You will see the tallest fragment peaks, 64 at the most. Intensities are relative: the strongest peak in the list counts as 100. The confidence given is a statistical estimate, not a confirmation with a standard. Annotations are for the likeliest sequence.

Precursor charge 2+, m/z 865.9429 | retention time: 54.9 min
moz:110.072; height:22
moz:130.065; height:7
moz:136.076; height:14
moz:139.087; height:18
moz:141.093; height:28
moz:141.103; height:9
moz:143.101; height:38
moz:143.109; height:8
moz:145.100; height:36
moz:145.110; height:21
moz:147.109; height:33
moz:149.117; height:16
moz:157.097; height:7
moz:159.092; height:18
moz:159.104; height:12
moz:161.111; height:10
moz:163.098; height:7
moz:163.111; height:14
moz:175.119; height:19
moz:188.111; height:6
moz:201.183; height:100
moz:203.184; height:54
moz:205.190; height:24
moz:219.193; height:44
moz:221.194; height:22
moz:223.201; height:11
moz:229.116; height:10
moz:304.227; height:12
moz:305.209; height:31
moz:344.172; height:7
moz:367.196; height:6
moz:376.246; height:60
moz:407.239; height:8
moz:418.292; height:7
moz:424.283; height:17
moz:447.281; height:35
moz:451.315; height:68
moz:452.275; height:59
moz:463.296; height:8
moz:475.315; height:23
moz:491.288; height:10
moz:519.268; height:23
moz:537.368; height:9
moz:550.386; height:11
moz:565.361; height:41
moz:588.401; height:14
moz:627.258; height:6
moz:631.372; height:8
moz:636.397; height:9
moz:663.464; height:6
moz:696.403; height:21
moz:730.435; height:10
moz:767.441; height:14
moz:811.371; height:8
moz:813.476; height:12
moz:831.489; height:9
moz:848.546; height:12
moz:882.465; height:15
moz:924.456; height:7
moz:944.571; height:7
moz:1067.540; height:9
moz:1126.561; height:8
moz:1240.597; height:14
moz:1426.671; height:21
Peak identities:
175.119  y(1)
519.268  y(4)
811.371  y(6)
924.456  y(7)
1126.561  y(9)
1240.597  y(10)
491.288  b(1)
344.172  y(2)-NH3
463.296  a(1)
136.076  Y immonium
159.092  W immonium
Top candidate: [iTRAQ8plex]-WNTTLYEGTWR [90%]
Molecular formula: C73[13C]7H115N20[15N]O22; Monoisotopic mass: 1729.8731 Da; Matched intensity: 11%; Source protein: Calpain-1 catalytic subunit (CAPN1, P07384); Protein positions: 366-376; Organism: Homo sapiens; Precursor neutral mass: 1729.871 Da; Order taken from the database: Y6-E7, G8-W10

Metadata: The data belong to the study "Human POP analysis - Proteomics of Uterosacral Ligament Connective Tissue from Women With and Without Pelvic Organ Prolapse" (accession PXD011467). Organism of origin: Homo sapiens. Conditions of this sample: material: uterosacral ligament connective tissue. Digestion of the proteins employed trypsin. Analysis was carried out on Q Exactive.